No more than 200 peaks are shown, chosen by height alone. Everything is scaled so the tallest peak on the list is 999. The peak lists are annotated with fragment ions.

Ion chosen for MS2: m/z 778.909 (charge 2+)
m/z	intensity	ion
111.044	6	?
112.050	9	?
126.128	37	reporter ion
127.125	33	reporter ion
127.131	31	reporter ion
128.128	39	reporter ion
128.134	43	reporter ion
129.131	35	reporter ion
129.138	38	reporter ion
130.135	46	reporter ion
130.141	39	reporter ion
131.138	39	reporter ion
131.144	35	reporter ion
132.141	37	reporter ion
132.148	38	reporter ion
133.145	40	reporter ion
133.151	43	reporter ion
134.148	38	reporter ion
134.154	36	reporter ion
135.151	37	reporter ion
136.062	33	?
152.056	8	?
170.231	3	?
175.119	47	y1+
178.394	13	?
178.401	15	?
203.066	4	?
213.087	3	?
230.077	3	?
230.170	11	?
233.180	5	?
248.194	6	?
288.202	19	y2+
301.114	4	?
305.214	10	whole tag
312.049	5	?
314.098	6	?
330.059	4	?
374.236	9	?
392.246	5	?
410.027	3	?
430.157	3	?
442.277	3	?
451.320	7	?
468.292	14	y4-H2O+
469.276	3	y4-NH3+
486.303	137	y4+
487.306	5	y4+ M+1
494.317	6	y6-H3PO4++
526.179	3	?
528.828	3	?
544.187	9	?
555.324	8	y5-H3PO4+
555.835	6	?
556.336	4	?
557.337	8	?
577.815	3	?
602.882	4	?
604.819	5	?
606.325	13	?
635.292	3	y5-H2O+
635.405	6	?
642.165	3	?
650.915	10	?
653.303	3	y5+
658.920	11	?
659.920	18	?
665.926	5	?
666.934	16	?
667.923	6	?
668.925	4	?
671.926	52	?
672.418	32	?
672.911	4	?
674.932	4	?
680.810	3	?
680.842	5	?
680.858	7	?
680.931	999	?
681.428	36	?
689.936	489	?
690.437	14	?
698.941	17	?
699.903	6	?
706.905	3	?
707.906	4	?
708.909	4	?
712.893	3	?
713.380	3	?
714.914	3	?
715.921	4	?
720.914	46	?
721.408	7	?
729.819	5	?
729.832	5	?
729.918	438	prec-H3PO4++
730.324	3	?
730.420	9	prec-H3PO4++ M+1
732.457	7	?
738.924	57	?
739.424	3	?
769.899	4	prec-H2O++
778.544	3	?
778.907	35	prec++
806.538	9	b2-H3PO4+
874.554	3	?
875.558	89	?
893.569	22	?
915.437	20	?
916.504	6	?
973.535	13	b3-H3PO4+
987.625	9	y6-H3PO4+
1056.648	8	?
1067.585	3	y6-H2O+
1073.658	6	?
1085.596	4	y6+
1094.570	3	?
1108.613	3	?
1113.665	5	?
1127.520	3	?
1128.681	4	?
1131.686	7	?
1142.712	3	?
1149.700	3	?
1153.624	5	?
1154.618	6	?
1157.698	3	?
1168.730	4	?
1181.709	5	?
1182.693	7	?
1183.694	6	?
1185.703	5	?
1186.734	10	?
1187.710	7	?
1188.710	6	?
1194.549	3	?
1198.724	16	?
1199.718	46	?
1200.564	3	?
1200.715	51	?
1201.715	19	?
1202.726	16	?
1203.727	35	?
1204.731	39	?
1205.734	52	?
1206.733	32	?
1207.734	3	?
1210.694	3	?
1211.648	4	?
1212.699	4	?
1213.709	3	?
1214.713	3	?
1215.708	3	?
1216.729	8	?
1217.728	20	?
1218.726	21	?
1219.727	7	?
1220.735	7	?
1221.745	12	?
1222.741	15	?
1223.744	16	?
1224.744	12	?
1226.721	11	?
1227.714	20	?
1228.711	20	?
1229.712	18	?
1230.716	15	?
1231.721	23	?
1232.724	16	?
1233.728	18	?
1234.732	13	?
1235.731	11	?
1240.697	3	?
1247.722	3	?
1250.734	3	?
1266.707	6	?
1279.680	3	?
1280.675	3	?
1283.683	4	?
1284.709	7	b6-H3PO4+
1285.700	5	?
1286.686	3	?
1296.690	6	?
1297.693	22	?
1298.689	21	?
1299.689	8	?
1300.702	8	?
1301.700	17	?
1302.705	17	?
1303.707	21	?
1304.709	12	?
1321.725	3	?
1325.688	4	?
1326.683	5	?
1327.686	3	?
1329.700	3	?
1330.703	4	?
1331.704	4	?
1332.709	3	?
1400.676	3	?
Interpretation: (tmtpro)-S(ph)K(tmtpro)S(ph)PTLR, 95%
Mods: a TMTpro tag on the N-terminus, phosphorylation on S1, a TMTpro tag on K2 and phosphorylation on S3 | Elemental formula: C49[13C]14H113N13[15N]4O23P2 | Calculated monoisotopic mass: 1555.8022 Da | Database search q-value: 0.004 | Precursor neutral mass: 1555.803 Da

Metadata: The sample under study is from Homo sapiens. Proteins were subjected to digestion with trypsin. The spectra come from Orbitrap Fusion Lumos, and fragmentation was by HCD.